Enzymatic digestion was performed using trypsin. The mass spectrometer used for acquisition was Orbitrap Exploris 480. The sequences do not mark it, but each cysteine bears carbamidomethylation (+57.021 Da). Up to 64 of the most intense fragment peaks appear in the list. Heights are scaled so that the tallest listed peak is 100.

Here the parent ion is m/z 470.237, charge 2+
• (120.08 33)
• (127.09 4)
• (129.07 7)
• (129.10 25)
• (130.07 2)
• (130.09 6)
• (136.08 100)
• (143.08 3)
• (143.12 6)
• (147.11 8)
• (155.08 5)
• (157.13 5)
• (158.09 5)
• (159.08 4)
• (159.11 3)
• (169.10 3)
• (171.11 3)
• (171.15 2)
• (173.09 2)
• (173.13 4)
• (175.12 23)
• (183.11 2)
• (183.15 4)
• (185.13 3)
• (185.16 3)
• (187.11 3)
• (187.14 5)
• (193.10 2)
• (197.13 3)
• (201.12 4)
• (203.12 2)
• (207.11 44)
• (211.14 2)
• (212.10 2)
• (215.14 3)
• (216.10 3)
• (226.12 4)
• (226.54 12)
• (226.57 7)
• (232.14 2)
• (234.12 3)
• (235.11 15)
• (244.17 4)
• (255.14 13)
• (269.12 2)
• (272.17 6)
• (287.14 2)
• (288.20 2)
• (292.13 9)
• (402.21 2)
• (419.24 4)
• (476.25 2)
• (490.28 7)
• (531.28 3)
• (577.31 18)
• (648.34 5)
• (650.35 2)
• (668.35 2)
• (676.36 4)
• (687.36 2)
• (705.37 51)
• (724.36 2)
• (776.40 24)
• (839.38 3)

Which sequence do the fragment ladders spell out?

With m/z 470.237 and charge 2+, the precursor has a neutral mass of 938.459 Da.

y series | from C-terminus | start H2O + H+ (19.018):
y1 175.12: +156.10 = R
y2 272.17: +97.05 = P
y3 419.24: +147.07 = F
y4 490.28: +71.04 = A
y5 577.31: +87.03 = S
y6 648.34: +71.03 = A
y7 705.37: +57.03 = G
y8 776.40: +71.03 = A
Mass difference, last y ion to MH+: 163.07 = Y

b ladder (N-terminus first), start = proton (1.007):
b2 235.11: +234.10 = a gap that could be A + Y, or F + S, or H + P
b3 292.13: +57.02 = G

Result: YAGASAFPR, 938.461 Da (calculated).

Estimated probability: 0.99
Labelled peaks: imm(F) (120.08), internal AG (129.07), imm(Y) (136.08), y1-NH3 (158.09), internal AS (159.08), y1 (175.12), a2 (207.11), internal GAS (216.10), b2 (235.11), y2-NH3 (255.14), y2 (272.17), b3 (292.13), y3-NH3 (402.21), y3 (419.24), y4 (490.28), y5 (577.31), y6 (648.34), y7-H2O (687.36), y7 (705.37), y8 (776.40)